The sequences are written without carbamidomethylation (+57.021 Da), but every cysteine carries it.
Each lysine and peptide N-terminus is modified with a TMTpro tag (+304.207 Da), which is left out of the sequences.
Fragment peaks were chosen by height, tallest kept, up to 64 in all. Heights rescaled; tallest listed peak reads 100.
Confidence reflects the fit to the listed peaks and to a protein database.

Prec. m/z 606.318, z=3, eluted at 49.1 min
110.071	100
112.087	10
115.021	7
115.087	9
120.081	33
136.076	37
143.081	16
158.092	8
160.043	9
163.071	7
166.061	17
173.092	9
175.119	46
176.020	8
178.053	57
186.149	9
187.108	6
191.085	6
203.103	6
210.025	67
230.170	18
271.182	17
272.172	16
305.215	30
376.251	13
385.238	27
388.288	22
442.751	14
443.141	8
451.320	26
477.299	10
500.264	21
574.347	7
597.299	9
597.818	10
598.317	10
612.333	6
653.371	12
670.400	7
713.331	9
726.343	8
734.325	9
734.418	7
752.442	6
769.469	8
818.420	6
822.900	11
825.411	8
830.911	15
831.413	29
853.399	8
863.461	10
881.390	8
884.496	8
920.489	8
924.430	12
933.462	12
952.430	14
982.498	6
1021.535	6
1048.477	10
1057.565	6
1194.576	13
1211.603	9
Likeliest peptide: ATEPDDDVELRPR
Chance of being right: 99%
Modified residues: only the fixed ones
Elemental formula: C70[13C]7H126N20[15N]2O28
Explained intensity: 31%
Bond coverage: 10 of 12
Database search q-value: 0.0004
Source protein: Eukaryotic translation initiation factor 2-alpha kinase 3 (Eif2ak3, Q9Z2B5)
Protein positions: 85-97
Residues whose order the peaks leave open: P4-D5, L10-R11
What each peak is: immonium R-NH3 112.087, y1-NH3+ 158.092, y1+ 175.119, y4++ 271.182, y2+ 272.172, tag ion 305.215, b1+ 376.251, y6++ 385.238, y7++ 442.751, int PDDD 443.141, b2+ 477.299, y8++ 500.264, y10-H2O++ 597.299, y5-NH3+ 653.371, y5+ 670.400, y6-NH3+ 752.442, y6+ 769.469, b5+ 818.420, y7+ 884.496, y8-NH3+ 982.498, b7+ 1048.477, y10-NH3+ 1194.576, y10+ 1211.603

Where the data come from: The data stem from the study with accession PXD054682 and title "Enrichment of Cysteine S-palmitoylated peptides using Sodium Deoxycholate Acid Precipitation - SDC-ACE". Species listed for the study: Acyrthosiphon pisum and Mus musculus. enzyme=trypsin. Fragmentation technique: HCD.